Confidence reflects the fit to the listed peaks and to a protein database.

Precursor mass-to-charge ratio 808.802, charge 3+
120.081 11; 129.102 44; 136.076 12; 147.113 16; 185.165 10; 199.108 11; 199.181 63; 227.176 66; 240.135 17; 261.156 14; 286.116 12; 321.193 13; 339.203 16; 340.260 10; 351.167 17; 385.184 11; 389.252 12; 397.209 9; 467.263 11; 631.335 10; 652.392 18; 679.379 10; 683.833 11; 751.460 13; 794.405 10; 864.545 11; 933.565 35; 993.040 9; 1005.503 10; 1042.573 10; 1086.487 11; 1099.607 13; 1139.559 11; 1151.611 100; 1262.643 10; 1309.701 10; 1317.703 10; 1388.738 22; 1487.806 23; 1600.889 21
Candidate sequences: none found
Precursor neutral mass: 2423.384 Da

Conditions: Species of origin: Borreliella burgdorferi. Sample details: run type: fraction series; strain: B31-5A4; extract: total proteome, high pH reversed-phase fractionation; fraction: fraction 9.